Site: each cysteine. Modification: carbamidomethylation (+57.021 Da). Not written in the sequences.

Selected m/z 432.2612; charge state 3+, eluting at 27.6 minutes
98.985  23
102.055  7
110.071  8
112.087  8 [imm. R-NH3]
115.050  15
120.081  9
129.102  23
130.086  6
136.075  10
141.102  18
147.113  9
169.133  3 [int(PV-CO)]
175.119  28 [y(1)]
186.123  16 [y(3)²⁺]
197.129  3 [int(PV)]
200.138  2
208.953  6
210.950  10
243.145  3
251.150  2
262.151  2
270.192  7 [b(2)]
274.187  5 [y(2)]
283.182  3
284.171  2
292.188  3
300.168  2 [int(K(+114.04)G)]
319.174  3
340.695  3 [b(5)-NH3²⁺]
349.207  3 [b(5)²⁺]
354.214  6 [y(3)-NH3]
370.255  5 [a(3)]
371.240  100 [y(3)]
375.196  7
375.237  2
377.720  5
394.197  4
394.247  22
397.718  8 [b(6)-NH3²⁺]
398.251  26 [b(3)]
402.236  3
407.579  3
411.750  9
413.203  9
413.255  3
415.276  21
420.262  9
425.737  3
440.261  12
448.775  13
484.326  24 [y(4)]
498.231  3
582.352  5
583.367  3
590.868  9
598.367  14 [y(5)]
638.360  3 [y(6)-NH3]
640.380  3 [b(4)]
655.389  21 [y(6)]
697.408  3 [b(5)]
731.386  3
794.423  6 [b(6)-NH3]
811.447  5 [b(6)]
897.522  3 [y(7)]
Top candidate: RLQK(+114.04)GNLPVR
Conf.: firm
Other possibilities: nothing close
Modified residues: a diglycine remnant of ubiquitin on K4 | Explained intensity: 49% | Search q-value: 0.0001 | Protein's organism: Mus musculus | Residues whose order the peaks leave open: R1-L2

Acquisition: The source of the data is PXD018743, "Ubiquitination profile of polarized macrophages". The sample comes from Mus musculus. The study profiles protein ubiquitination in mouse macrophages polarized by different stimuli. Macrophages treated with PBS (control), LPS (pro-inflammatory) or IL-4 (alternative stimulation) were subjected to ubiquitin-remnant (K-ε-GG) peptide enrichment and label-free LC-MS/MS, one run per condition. Recorded for this sample: material: macrophages; treatment: lipopolysaccharide; extract: K-ε-GG ubiquitin remnant peptide enrichment. Enzyme used for proteolysis: trypsin. Mass spectrometer Q Exactive, fragmentation HCD.